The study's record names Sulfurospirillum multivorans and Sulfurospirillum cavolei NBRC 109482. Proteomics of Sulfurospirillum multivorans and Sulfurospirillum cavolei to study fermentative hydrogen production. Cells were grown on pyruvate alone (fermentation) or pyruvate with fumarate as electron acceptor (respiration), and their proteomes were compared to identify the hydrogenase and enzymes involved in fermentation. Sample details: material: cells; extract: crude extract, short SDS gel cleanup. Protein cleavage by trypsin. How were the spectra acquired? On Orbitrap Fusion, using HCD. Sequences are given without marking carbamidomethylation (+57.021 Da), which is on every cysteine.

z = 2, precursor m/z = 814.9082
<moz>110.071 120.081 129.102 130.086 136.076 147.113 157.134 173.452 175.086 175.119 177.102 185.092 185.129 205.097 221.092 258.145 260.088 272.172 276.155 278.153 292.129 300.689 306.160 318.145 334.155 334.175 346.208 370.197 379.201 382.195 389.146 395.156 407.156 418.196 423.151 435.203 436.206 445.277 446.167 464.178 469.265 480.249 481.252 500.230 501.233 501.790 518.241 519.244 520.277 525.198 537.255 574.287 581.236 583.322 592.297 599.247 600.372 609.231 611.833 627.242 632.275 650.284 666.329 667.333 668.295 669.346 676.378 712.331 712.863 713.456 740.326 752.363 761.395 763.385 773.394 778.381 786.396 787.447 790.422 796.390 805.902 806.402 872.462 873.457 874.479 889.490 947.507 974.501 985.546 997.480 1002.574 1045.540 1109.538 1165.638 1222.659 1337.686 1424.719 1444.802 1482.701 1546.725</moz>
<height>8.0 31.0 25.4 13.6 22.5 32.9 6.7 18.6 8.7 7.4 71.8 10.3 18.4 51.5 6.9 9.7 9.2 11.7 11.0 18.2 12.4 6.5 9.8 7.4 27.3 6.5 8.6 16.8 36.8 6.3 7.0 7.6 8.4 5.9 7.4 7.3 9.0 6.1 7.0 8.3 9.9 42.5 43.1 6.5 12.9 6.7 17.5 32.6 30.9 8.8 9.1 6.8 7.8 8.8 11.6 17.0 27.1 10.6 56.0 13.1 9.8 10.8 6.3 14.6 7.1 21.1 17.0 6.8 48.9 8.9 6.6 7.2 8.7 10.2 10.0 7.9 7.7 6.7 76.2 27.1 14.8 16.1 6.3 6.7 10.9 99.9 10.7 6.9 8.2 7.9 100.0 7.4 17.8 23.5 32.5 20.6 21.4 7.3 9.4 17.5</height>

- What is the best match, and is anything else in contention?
  GFSDGYLVNRPFEK
Posterior probability: 99%

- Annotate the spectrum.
  120.081 = Imm-F; 129.102 = y1-H2O; 130.086 = y1-NH3; 136.076 = Imm-Y; 147.113 = y1; 177.102 = a2; 205.097 = b2; 221.092 = internal-GY; 258.145 = y2-H2O; 260.088 = internal-SDG; 276.155 = y2; 292.129 = b3; 334.175 = internal-GYL; 389.146 = b4-H2O; 407.156 = b4; 423.151 = internal-SDGY; 446.167 = b5-H2O; 464.178 = b5; 501.790 = y8++; 520.277 = y4; 583.322 = y9++; 599.247 = a6; 609.231 = b6-H2O; 611.833 = y10++; 627.242 = b6; 669.346 = y11++; 676.378 = y5; 712.331 = a7; 712.863 = y12++; 740.326 = b7; 773.394 = y6-NH3; 786.396 = y13++; 790.422 = y6; 805.902 = precursor-H2O++; 806.402 = precursor-NH3++; 872.462 = y7-NH3; 889.490 = y7; 985.546 = y8-NH3; 1002.574 = y8; 1109.538 = b10; 1165.638 = y9; 1222.659 = y10; 1337.686 = y11; 1424.719 = y12; 1482.701 = b13

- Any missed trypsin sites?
  None.